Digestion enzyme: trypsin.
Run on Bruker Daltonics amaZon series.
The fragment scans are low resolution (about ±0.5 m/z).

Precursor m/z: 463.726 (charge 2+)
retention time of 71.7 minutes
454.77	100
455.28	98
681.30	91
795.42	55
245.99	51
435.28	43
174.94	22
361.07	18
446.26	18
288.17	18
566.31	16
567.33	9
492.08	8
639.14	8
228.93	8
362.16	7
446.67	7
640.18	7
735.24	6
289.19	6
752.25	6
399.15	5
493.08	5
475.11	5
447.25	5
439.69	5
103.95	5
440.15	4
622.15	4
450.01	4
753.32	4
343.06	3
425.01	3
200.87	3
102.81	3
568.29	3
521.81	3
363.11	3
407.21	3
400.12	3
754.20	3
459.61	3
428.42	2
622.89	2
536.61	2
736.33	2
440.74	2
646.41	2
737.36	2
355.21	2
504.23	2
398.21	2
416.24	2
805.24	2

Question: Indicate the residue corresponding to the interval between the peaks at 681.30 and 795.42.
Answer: The spacing of 114.12 matches asparagine (N), whose residue mass is 114.04.

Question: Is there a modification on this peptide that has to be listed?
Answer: No, there is none to report.

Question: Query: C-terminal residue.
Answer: Arginine (R)

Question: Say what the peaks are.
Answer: 174.94 [y1+] | 288.17 [y2+] | 435.28 [y3+] | 566.31 [y4+] | 681.30 [y5+] | 795.42 [y6+] | 245.99 [b2+] | 361.07 [b3+] | 492.08 [b4+] | 639.14 [b5+] | 752.25 [b6+] | 228.93 [b2-NH3+] | 343.06 [b3-H2O+] | 475.11 [b4-NH3+] | 622.15 [b5-NH3+] | 735.24 [b6-NH3+] | 454.77 [precursor-H2O++] | 736.33 [b6-NH3+ iso1]

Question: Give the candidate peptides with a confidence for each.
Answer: MNDMFLR, high, 99%

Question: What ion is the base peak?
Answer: m/z 454.77: precursor-H2O++, the whole peptide after loss of water.

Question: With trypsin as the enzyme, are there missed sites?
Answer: It has none.

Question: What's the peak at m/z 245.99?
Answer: What appears at m/z 245.99 is b2+, namely the first 2 residues (MN), charge 1+.